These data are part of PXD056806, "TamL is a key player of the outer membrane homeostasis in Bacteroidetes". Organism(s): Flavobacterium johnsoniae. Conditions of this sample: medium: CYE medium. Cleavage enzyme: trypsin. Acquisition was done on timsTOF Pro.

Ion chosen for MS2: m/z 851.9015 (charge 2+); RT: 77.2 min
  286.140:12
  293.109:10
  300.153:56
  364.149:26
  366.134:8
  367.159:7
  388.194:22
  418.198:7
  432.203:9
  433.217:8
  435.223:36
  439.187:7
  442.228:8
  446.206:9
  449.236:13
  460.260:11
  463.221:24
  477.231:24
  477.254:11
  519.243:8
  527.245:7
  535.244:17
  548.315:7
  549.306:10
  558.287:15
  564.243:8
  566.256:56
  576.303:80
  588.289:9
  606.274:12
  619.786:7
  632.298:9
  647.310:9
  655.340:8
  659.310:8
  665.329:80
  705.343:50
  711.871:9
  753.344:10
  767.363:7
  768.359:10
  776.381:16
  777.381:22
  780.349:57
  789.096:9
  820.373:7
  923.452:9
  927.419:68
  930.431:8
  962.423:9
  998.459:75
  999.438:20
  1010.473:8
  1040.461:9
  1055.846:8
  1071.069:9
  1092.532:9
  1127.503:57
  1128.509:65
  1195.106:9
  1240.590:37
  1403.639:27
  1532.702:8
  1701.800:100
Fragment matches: 566.256 (y4); 665.329 (y5 +V); 780.349 (y6 +D); 927.419 (y7 +F); 998.459 (y8 +A); 1127.503 (y9 +E); 564.243 (y9²⁺); 1240.590 (y10 +L); 1403.639 (y11 +Y); 1532.702 (y12 +E); 300.153 (b3 +VAE); 463.221 (b4 +Y); 576.303 (b5 +L); 705.343 (b6 +E); 776.381 (b7 +A); 923.452 (b8 +F); 647.310 (y5-H2O); 558.287 (b5-H2O); 435.223 (a4); 364.149 (AEY internal); 477.231 (AEYL internal); 1128.509 (y9 M+1)
Best candidate: VAEYLEAFDVERDF
Confidence: confident, 99%
Other contenders: nothing close
Modified residues: none
Calculated mass: 1701.7886 Da
Precursor mass error: -0.1 ppm
Explained intensity: 64%
Source protein: Dihydrolipoamide acetyltransferase component of pyruvate dehydrogenase complex (SAMN05444388_102569, A0A1M5JJQ7)
Position in protein: 438-451
Observed mass: 1701.788 Da